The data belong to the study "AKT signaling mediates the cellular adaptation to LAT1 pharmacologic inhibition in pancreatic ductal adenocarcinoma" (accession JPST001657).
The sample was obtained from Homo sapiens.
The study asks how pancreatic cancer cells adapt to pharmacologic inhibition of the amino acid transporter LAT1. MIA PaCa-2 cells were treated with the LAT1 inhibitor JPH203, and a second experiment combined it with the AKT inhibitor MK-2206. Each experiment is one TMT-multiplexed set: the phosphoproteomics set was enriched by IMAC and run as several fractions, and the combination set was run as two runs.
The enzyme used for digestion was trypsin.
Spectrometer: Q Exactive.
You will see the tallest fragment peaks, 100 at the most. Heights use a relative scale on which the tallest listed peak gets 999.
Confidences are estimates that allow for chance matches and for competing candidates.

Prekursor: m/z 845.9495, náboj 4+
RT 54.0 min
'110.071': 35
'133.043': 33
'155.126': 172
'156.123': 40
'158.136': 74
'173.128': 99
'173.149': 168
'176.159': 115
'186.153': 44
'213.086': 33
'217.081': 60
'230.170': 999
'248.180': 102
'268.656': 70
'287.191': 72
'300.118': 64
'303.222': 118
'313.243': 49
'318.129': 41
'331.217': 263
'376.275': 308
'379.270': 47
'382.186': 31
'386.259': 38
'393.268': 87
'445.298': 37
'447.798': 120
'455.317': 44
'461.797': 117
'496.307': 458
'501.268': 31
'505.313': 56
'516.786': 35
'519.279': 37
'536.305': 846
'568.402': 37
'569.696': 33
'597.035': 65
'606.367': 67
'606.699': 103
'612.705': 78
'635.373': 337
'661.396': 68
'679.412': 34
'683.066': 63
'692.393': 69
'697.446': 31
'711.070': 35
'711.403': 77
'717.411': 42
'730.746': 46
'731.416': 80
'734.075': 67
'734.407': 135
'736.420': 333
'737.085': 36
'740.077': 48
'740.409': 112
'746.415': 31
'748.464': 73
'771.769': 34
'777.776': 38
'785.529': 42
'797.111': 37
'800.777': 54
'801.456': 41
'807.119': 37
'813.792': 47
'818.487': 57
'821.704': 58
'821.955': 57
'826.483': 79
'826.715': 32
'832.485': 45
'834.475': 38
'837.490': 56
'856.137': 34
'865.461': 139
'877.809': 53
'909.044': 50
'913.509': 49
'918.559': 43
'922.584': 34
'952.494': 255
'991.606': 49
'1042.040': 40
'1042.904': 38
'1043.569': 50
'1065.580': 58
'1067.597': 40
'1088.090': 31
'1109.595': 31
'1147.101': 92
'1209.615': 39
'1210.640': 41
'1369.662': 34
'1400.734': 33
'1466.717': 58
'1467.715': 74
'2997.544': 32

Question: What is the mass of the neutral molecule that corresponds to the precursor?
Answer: 3379.769 Da, the result of (m/z minus 1.00728) times 4.

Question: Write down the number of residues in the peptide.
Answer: Residue count: 21.

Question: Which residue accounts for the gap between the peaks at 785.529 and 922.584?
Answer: A residue mass of 137.059, that of histidine (H), matches the observed gap of 137.055.

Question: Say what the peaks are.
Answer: 376.28 y1, 536.31 y2, 268.66 y2++, 635.37 y3, 736.42 y4, 865.46 y5, 952.49 y6, 1065.58 y7, 1369.66 y10, 1466.72 y11, 331.22 b1, 785.53 b3, 393.27 b3++, 922.58 b4, 461.80 b4++, 519.28 y2-NH3, 991.61 b5-H3PO4, 496.31 b5-H3PO4++, 909.04 b10-H3PO4++, 303.22 a1, 217.08 internal SE, 300.12 internal SET-H2O, 318.13 internal SET, 455.32 internal PK[+229.1629], 568.40 internal PIK[+229.1629], 697.45 internal PIK[+229.1629]E, 826.48 internal PIK[+229.1629]EE, 110.07 imm. H, 133.04 imm. C(cam), 230.17 tag ion, 1467.72 y11 isotope

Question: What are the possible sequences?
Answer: [+229.1629]-TPK[+229.1629]HS[+79.9663]PIK[+229.1629]EEPC[+57.0215]GSLSETVC[+57.0215]K[+229.1629]
Match probability: 99%
Close rivals: none

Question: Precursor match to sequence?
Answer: The expected m/z is 845.9496, making the error -0.1 ppm.

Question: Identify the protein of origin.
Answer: Male-specific lethal 1 homolog (MSL1, Q68DK7), residues 358 to 378.

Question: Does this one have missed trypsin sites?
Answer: Yes, 2; the enzyme did not cut after K3 and K8.